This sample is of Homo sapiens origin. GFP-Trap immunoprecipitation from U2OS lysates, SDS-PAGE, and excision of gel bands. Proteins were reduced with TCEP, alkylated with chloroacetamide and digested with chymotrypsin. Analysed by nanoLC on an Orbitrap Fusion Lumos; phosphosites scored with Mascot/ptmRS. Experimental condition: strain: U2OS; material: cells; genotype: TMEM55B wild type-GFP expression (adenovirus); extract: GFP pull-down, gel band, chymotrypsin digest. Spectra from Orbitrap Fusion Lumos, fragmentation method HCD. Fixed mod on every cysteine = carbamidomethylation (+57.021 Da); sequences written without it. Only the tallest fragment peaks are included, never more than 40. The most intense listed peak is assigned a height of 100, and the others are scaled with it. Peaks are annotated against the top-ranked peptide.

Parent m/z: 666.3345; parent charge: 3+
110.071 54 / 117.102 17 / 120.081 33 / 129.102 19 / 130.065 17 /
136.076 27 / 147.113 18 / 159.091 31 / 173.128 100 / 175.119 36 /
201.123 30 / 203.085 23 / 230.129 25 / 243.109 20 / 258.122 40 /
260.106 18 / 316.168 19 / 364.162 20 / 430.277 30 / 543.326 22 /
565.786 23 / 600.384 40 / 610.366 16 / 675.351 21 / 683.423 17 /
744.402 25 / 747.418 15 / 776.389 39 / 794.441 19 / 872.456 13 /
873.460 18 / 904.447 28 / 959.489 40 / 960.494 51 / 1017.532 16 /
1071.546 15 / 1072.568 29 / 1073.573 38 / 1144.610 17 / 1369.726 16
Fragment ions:
* 110.071 = Imm-H
* 120.081 = Imm-F
* 173.128 = a2+
* 175.119 = y1+
* 201.123 = b2+
* 364.162 = internal PEH
* 430.277 = y4+
* 600.384 = y6+
* 683.423 = y7-CH4SO+
* 747.418 = y7+
* 1369.726 = y13-CH4SO+
Proposed peptide: SLPEHPAFQNEM(ox)GIAALR - probable
Modifications: oxidation on M12
Calculated mass: 1995.9836 Da
Bonds covered: 5 of 17
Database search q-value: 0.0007
Source protein: TBC1 domain family member 9 (TBC1D9, Q6ZT07)
Species: Homo sapiens
Order taken from the database: S1-L2, P3-E11, G13-I14, A15-L17